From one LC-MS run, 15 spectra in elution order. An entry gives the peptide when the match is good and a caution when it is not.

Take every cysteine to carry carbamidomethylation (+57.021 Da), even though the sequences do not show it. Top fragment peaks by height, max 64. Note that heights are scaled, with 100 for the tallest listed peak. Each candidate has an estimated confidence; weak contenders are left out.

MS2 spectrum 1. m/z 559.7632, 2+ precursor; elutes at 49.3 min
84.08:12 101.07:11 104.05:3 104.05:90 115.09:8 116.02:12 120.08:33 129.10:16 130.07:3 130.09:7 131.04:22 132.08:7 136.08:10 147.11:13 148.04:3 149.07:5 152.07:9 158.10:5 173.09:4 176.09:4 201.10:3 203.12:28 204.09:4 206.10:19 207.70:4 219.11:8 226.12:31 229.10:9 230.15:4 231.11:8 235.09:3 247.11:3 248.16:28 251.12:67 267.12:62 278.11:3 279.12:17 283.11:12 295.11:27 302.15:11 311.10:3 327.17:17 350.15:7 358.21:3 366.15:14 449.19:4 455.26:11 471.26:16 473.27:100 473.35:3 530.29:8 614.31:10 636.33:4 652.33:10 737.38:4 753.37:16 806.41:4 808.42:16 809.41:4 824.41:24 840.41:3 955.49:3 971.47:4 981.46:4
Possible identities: no reliable match

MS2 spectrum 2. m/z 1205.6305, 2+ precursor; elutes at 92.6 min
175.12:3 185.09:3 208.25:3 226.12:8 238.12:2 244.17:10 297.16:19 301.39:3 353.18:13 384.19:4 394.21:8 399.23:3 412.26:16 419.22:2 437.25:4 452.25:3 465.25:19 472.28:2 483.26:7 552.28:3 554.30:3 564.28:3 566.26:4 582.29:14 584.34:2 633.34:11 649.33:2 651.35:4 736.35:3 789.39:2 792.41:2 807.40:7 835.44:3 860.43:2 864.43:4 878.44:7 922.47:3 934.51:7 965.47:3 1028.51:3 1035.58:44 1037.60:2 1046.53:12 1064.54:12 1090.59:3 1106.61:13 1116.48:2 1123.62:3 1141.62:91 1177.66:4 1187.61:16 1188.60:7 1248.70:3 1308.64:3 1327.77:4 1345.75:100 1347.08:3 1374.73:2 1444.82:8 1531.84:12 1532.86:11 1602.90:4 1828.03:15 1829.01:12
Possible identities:
  AASPSPAPQASVPAAAPPSAVATPAPK isolated at M+1 (prob. 90%)
Explained peaks: 185.09 [SP internal], 226.12 [PQ internal], 244.17 [y2], 297.16 [APQ internal], 353.18 [PSPA internal], 384.19 [PQAS internal], 394.21 [PAPQ internal], 412.26 [y4], 452.25 [PPSAV internal], 465.25 [PAPQA internal], 483.26 [PQASV internal], 552.28 [PAPQAS internal], 554.30 [a7], 564.28 [b7-H2O], 582.29 [b7], 584.34 [y6], 789.39 [b9-H2O], 807.40 [b9], 860.43 [b10-H2O], 878.44 [b10], 965.47 [b11], 1035.58 [y11], 1046.53 [b12-H2O], 1064.54 [b12], 1090.59 [y24^2], 1106.61 [y12], 1177.66 [y13], 1248.70 [y14], 1345.75 [y15], 1444.82 [y16], 1531.84 [y17], 1602.90 [y18], 1828.03 [y20]

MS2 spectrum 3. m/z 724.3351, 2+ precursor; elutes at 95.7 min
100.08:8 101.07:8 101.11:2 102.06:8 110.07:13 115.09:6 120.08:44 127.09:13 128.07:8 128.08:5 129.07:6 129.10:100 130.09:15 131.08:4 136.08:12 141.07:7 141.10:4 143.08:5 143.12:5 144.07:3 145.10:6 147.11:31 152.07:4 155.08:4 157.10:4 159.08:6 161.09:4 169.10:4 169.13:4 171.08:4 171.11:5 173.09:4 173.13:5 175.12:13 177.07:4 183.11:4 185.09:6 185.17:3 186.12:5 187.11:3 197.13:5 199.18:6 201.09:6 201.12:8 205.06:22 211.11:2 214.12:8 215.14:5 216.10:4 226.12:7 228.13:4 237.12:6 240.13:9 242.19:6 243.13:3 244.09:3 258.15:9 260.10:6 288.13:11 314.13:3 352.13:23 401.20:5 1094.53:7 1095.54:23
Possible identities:
  M(ox)GFPYEDLTTQK isolated at M+2 (prob. 25%)
  anything else (prob. 75%)
Explained peaks: 101.07 [imm(Q)], 101.11 [imm(K)], 102.06 [imm(E)], 120.08 [imm(F)], 129.10 [y1-H2O], 130.09 [y1-NH3], 136.08 [imm(Y)], 141.07 [b2-CH4SO], 147.11 [y1], 177.07 [a2], 205.06 [b2], 258.15 [y2-NH3], 288.13 [b3-CH4SO], 352.13 [b3], 1094.53 [y9], 1095.54 [y9 M+1]

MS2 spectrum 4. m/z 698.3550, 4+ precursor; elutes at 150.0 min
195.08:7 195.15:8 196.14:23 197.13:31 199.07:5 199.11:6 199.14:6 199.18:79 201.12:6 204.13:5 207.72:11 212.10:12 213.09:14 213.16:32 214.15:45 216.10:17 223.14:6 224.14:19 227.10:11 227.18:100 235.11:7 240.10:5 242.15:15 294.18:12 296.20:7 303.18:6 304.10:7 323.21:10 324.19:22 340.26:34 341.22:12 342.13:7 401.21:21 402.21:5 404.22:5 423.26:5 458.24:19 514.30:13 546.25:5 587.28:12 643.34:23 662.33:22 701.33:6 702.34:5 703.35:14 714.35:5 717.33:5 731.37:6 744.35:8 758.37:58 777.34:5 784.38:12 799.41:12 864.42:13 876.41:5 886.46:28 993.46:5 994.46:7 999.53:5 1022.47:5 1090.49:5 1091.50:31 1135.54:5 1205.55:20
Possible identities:
  QLVVLDEEHEGISPDELKDELPER isolated at M+1 (prob. 90%)
Explained peaks: 214.15 [a2], 224.14 [b2-H2O], 242.15 [b2], 323.21 [b3-H2O], 324.19 [b3-NH3], 341.22 [b3], 342.13 [PDE internal], 401.21 [y3], 423.26 [b4-NH3], 514.30 [y4], 643.34 [y5], 662.33 [y11-NH3^2], 714.35 [y12^2], 758.37 [y6], 799.41 [y14^2], 886.46 [y7]

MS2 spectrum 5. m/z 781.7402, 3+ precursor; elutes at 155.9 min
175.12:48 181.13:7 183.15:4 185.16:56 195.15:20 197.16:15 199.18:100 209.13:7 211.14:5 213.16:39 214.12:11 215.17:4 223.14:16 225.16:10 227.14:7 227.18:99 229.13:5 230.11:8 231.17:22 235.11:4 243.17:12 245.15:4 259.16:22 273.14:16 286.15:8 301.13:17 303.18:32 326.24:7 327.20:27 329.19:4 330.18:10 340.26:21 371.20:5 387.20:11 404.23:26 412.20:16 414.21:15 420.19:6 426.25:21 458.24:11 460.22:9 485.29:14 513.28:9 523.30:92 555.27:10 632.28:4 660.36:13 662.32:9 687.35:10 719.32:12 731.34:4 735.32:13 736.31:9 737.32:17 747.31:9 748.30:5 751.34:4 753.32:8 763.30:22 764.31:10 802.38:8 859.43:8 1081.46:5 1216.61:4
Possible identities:
  LVNWIIVQCGEQIEHPPPGR isolated at M+1 (prob. 98%)
Explained peaks: 175.12 [y1], 185.16 [a2], 195.15 [b2-H2O], 213.16 [b2], 326.24 [IIV internal], 327.20 [b3], 329.19 [y3], 414.21 [NWI internal], 426.25 [y4], 485.29 [a4], 513.28 [b4], 523.30 [y5], 660.36 [y6], 802.38 [y14^2], 1216.61 [y11]

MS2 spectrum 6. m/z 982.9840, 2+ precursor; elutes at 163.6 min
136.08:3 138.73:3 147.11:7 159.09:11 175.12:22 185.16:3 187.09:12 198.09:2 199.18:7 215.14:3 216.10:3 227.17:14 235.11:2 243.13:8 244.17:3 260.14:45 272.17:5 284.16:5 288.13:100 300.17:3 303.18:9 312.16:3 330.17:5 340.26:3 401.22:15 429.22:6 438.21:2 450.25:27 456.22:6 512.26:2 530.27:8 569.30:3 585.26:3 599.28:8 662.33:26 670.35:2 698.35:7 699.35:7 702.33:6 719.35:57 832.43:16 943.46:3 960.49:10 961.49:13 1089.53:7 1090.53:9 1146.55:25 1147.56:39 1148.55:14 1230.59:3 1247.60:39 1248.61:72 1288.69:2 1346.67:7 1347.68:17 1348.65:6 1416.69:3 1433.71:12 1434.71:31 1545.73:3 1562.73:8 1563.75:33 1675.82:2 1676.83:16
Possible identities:
  TWIESVTGEQIGPDFQR isolated at M+2 (prob. 99%)
Explained peaks: 159.09 [imm(W)], 175.12 [y1], 215.14 [IE-CO internal], 243.13 [IE internal], 260.14 [a2], 272.17 [WI-CO internal], 288.13 [b2], 300.17 [WI internal], 303.18 [y2], 312.16 [IES-H2O internal], 330.17 [IES internal], 401.22 [b3], 429.22 [WIE internal], 450.25 [y3], 530.27 [b4], 599.28 [b5-H2O], 662.33 [y5], 698.35 [b6-H2O], 699.35 [b6-H2O M+1], 702.33 [y6-NH3], 719.35 [y6], 832.43 [y7], 943.46 [y8-NH3], 960.49 [y8], 961.49 [y8 M+1], 1089.53 [y9], 1090.53 [y9 M+1], 1146.55 [y10], 1147.56 [y10 M+1], 1230.59 [y11-NH3], 1247.60 [y11], 1248.61 [y11 M+1], 1346.67 [y12], 1347.68 [y12 M+1], 1416.69 [y13-NH3], 1433.71 [y13], 1434.71 [y13 M+1], 1545.73 [y14-NH3], 1562.73 [y14], 1675.82 [y15], 1676.83 [y15 M+1]

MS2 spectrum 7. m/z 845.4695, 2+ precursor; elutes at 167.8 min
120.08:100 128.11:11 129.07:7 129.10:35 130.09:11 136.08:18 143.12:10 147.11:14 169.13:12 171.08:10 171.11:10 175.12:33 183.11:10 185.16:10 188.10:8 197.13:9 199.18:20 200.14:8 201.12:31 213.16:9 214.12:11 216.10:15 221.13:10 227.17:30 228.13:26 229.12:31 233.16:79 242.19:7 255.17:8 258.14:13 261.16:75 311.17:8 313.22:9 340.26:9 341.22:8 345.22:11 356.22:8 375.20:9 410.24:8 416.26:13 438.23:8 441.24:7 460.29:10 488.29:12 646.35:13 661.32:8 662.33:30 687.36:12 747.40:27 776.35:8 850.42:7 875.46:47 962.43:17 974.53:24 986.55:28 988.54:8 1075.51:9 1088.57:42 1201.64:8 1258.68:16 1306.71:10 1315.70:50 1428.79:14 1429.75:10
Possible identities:
  LFIGGLNVQTTEAGLR isolated at M+1 (prob. 99%)
Explained peaks: 120.08 [imm(F)], 129.07 [AG internal], 143.12 [IG-CO internal], 171.11 [IG internal], 175.12 [y1], 200.14 [LN-CO internal], 214.12 [NV internal], 228.13 [LN internal], 233.16 [a2], 261.16 [b2], 341.22 [IGGL internal], 345.22 [y3], 375.20 [FIGG internal], 416.26 [y4], 438.23 [y8^2], 460.29 [a5], 488.29 [b5], 646.35 [y6], 747.40 [y7], 875.46 [y8], 974.53 [y9], 1088.57 [y10], 1201.64 [y11], 1258.68 [y12], 1315.70 [y13], 1428.79 [y14]

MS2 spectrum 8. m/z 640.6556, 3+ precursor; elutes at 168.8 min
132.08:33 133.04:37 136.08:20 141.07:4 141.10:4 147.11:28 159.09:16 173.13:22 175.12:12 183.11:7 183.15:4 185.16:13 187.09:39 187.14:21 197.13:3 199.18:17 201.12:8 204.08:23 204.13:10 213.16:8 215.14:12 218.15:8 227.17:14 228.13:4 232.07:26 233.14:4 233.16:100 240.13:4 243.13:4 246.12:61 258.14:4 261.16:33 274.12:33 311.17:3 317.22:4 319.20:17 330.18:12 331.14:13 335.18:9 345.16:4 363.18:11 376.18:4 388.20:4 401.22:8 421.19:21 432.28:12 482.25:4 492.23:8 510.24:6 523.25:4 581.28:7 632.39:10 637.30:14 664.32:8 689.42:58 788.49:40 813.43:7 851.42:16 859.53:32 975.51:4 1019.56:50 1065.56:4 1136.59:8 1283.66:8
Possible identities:
  SWPAGHFATITLNFNDK isolated at M+1 (prob. 90%)
Explained peaks: 147.11 [y1], 159.09 [imm(W)], 246.12 [a2], 274.12 [b2], 376.18 [y3], 523.25 [y4], 637.30 [y5], 851.42 [y7], 1065.56 [y9], 1136.59 [y10], 1283.66 [y11]

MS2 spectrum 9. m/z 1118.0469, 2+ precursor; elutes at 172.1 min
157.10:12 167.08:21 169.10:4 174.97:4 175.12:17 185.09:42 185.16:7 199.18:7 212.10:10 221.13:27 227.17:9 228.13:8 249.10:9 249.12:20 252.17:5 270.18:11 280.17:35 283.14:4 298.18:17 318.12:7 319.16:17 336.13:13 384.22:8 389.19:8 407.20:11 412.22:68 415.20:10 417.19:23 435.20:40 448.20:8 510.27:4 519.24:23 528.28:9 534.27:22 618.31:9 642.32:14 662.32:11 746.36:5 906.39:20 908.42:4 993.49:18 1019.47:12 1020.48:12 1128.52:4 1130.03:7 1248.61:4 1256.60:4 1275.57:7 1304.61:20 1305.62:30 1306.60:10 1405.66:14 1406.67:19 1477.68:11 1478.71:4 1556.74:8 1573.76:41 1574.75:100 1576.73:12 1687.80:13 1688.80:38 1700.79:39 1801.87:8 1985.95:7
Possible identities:
  TFPSINPATGEVICQVAEGDK isolated at M+2 (prob. 85%)
  TFPSIN(deam)PATGEVICQVAEGDK isolated at M+1 (prob. 10%)
Explained peaks, assuming the first: 221.13 [a2], 249.12 [b2], 280.17 [PSI-H2O internal], 283.14 [NPA internal], 298.18 [PSI internal], 319.16 [y3], 412.22 [PSIN internal], 415.20 [b4-H2O], 448.20 [y4], 519.24 [y5], 528.28 [b5-H2O], 618.31 [y6], 642.32 [b6-H2O], 746.36 [y7], 906.39 [y8], 1019.47 [y9], 1020.48 [y9 M+1], 1304.61 [y12], 1305.62 [y12 M+1], 1405.66 [y13], 1406.67 [y13 M+1], 1556.74 [y15-NH3], 1573.76 [y15], 1574.75 [y15 M+1], 1687.80 [y16], 1688.80 [y16 M+1]

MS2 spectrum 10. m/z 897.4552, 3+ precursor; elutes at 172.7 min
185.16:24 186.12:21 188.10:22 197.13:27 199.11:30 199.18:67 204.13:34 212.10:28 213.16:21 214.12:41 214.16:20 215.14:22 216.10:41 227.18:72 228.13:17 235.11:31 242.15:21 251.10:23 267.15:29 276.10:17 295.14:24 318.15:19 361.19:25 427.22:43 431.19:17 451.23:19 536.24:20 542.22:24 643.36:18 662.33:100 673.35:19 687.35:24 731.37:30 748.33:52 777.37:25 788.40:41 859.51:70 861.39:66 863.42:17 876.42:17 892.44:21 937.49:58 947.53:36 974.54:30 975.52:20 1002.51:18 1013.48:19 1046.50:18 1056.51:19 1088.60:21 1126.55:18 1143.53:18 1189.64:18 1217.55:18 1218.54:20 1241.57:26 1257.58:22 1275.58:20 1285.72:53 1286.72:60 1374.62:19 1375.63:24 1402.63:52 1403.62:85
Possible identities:
  DYTRPDLPSGDGQPTLDPAIAAAFAK isolated at M+3 (prob. 90%)
Explained peaks: 251.10 [a2], 536.24 [b4], 643.36 [y13^2], 748.33 [b6], 859.51 [y9], 974.54 [y10], 1046.50 [b20-H2O^2], 1126.55 [b22^2], 1217.55 [b11], 1218.54 [b11 M+1], 1285.72 [y13], 1286.72 [y13 M+1], 1374.62 [a13], 1375.63 [a13 M+1], 1402.63 [b13], 1403.62 [b13 M+1]

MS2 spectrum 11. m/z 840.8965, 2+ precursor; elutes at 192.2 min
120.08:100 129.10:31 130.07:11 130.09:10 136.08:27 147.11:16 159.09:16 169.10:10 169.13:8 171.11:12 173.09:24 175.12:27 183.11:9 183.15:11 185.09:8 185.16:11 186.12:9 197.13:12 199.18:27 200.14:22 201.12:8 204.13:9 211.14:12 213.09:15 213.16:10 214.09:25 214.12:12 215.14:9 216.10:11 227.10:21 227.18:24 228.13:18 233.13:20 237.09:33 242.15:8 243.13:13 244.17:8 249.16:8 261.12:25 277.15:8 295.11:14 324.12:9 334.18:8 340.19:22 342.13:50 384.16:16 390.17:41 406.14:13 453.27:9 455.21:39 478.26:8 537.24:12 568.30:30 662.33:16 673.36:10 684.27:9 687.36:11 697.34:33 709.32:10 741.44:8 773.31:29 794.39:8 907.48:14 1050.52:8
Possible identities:
  DPELLEPIPYEFM(ox)A isolated at M+1 (prob. 99%)
Explained peaks: 120.08 [imm(F)], 136.08 [imm(Y)], 173.09 [y2-CH4SO], 185.09 [a2], 213.09 [b2], 237.09 [y2], 324.12 [b3-H2O], 340.19 [PEL internal], 342.13 [b3], 384.16 [y3], 390.17 [PYE internal], 453.27 [PELL internal], 455.21 [b4], 537.24 [PYEF internal], 568.30 [b5], 684.27 [PYEFM(ox) internal], 697.34 [b6], 709.32 [y6-CH4SO], 773.31 [y6], 794.39 [b7], 907.48 [b8]

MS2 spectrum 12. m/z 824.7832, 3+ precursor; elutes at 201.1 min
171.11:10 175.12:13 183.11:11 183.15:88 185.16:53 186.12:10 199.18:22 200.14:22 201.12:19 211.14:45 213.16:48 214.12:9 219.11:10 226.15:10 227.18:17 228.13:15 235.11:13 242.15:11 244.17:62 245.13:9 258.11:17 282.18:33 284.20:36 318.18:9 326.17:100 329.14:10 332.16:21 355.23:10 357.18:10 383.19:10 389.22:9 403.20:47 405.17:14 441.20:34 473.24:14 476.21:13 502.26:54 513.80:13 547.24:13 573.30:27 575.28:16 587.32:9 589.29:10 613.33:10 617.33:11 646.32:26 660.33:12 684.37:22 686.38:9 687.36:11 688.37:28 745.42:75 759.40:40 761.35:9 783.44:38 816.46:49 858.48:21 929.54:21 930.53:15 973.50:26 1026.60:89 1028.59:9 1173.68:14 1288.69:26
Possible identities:
  IVAFADAAVDPIDFPIAPAYAVPK isolated at M+1 (prob. 99%)
Explained peaks: 185.16 [a2], 213.16 [b2], 226.15 [y2-H2O], 242.15 [AAV internal], 244.17 [y2], 258.11 [ADA internal], 282.18 [PIA internal], 284.20 [b3], 318.18 [VAF internal], 326.17 [DPI internal], 329.14 [ADAA internal], 332.16 [PAY internal], 357.18 [DAAV internal], 383.19 [AVDP internal], 389.22 [VAFA internal], 403.20 [APAY internal], 441.20 [DPID internal], 473.24 [PIDF internal], 502.26 [PAYAV internal], 513.80 [y10^2], 613.33 [PIAPAY internal], 617.33 [b6], 688.37 [b7], 745.42 [y7], 759.40 [b8], 816.46 [y8], 858.48 [b9], 929.54 [y9], 973.50 [b10], 1026.60 [y10], 1288.69 [y12]

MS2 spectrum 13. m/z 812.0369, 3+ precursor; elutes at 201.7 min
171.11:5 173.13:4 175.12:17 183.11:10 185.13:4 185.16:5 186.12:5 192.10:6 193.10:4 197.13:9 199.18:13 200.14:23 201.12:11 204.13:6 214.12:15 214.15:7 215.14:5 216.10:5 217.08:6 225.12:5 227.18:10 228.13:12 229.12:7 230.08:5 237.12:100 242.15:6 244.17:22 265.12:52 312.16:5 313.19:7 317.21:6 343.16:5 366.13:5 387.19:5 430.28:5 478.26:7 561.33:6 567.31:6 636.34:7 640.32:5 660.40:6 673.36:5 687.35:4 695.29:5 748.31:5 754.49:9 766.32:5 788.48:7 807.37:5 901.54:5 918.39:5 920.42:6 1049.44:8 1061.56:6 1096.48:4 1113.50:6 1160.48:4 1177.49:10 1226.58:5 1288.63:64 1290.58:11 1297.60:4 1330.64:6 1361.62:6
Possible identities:
  TYISEYSDLAIQMMM(ox)HMQPK isolated at M+1 (prob. 45%)
  TYISEYSDLAIQMM(ox)MHMQPK isolated at M+1 (prob. 35%)
  anything else (prob. 20%)
Explained peaks, assuming the first: 237.12 [a2], 244.17 [y2], 265.12 [b2], 312.16 [y5-NH3^2], 313.19 [AIQ internal], 366.13 [YSD internal], 387.19 [SDLA internal], 640.32 [y5], 918.39 [y7], 920.42 [y15^2], 1049.44 [y8], 1113.50 [y9-CH4SO], 1177.49 [y9], 1226.58 [y10-CH4SO], 1290.58 [y10], 1361.62 [y11]

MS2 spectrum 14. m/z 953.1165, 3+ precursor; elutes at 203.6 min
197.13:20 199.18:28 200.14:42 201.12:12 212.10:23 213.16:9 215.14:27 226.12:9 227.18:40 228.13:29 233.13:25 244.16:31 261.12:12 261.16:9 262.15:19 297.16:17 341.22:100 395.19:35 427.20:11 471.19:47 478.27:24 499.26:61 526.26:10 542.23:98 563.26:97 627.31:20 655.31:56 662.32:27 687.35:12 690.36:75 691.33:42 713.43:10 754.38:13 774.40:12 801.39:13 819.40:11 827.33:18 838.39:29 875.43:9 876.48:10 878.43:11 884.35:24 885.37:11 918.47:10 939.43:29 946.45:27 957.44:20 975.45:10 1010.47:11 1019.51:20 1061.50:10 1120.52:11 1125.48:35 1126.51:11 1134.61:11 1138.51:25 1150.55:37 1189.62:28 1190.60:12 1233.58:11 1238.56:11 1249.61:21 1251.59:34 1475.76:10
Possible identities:
  QPFAVGGSGSSYIYGFLDATFQPGM(ox)SR isolated at M+1 (prob. 55%)
  QPFAVGGSGSSYIYGFLDATFQP(ox)GMSR isolated at M+1 (prob. 35%)
Explained peaks, assuming the first: 226.12 [b2], 228.13 [AVG internal], 262.15 [y2], 427.20 [b4-NH3], 499.26 [y5-CH4SO], 526.26 [b5-NH3], 563.26 [y5], 691.33 [y6], 801.39 [b9], 838.39 [y7], 875.43 [y8-CH4SO], 939.43 [y8], 957.44 [b11-H2O], 975.45 [b11], 1010.47 [y9], 1061.50 [y10-CH4SO], 1120.52 [b12-H2O], 1125.48 [y10], 1138.51 [b12], 1233.58 [b13-H2O], 1251.59 [b13]

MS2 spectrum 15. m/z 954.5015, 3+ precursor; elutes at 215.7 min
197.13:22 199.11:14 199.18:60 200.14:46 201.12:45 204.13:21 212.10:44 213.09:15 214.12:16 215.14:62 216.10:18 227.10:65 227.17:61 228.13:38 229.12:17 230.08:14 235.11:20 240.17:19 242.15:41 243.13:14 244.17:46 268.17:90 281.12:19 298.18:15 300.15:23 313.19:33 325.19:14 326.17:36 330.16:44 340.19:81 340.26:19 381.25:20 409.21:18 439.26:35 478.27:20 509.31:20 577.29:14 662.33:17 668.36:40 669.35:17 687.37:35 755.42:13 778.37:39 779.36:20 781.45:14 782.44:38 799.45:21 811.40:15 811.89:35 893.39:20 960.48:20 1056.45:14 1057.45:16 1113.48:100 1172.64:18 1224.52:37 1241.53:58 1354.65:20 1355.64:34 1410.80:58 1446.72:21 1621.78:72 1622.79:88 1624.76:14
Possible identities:
  ETLTQLLPEIVPGLIQGYDNSESSVR isolated at M+3 (prob. 90%)
Explained peaks: 213.09 [b2-H2O], 268.17 [PGL internal], 326.17 [b3-H2O], 340.19 [LPE internal], 381.25 [PGLI internal], 439.26 [PEIV internal], 509.31 [PGLIQ internal], 577.29 [y5], 668.36 [b6-H2O], 669.35 [b6-NH3], 778.37 [y7], 781.45 [b7-H2O], 782.44 [b7-NH3], 799.45 [b7], 811.40 [y15^2], 811.89 [y15^2 M+1], 893.39 [y8], 1056.45 [y9], 1057.45 [y9 M+1], 1113.48 [y10], 1224.52 [y11-NH3], 1241.53 [y11], 1354.65 [y12], 1621.78 [y15], 1622.79 [y15 M+1]

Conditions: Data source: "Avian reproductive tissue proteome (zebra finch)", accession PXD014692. The biological material was derived from Taeniopygia guttata. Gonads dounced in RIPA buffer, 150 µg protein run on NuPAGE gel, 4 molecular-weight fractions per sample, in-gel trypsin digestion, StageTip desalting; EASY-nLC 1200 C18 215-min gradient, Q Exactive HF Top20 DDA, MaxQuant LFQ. The sample: run type: fraction series; extract: RIPA buffer protein extract, SDS-PAGE in-gel tryptic digest. The proteins underwent trypsin digestion. MS/MS fragmentation: HCD.